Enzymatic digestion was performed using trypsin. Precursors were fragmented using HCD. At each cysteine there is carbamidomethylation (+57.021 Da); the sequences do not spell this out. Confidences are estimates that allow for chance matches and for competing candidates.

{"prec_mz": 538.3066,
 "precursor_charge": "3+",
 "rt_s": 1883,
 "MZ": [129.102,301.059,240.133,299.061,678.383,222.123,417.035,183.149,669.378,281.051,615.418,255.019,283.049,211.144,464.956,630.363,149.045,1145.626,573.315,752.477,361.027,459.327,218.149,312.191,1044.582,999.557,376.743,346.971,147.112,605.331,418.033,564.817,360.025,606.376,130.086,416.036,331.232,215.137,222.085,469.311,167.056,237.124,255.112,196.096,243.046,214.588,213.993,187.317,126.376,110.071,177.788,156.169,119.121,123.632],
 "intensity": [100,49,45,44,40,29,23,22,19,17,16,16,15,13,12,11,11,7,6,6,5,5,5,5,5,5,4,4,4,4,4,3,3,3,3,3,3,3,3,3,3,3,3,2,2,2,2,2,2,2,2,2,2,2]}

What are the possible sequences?
EKPLTYEHGVKLAK, probability 0.99

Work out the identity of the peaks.
110.071 -> imm H | 129.102 -> y1-H2O | 130.086 -> y1-NH3 | 147.112 -> y1 | 218.149 -> y2 | 240.133 -> b2-H2O | 312.191 -> PLT internal | 331.232 -> y3 | 376.743 -> y7++ | 459.327 -> y4 | 573.315 -> y10++ | 615.418 -> y6 | 669.378 -> y12-H2O++ | 678.383 -> y12++ | 752.477 -> y7 | 1044.582 -> y9 | 1145.626 -> y10

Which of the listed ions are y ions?
y1, y2, y3, y4, y6, y7, y9, y10 and y12.

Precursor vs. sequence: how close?
The error is -0.3 ppm, given a calculated m/z of 538.3068.

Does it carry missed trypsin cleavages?
1 found, after K11.

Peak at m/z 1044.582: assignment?
m/z 1044.582 is y9: the last 9 residues (YEHGVKLAK), charge 1+.